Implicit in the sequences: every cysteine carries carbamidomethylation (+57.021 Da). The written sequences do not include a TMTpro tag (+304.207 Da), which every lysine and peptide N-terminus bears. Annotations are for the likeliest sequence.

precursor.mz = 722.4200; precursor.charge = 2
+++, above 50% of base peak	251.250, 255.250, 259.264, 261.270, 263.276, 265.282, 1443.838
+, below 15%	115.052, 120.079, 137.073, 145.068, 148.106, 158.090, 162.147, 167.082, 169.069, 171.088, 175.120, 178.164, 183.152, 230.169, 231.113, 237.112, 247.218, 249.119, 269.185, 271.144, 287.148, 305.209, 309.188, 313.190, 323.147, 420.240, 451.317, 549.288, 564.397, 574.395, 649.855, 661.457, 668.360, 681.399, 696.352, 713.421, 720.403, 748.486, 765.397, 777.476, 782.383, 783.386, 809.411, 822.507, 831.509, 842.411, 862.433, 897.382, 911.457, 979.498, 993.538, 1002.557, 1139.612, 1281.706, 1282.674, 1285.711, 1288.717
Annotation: F immonium = 120.079; b1 = 420.240; y1 = 451.317; b2 = 549.288; y2 = 564.397; y3 = 661.457; a3 = 668.360; b3 = 696.352; precursor-H2O²⁺ = 713.421; y4 = 748.486; b4 = 783.386; b5-H2O = 862.433; b6 = 993.538; precursor = 1443.838
Peptide call: DEFSPLK, probability 65%
Precursor neutral mass: 1442.825 Da

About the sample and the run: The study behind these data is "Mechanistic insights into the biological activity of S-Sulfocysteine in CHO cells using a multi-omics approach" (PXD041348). Taxon: Cricetulus griseus. Digestion enzyme: trypsin. The data come from timsTOF Pro.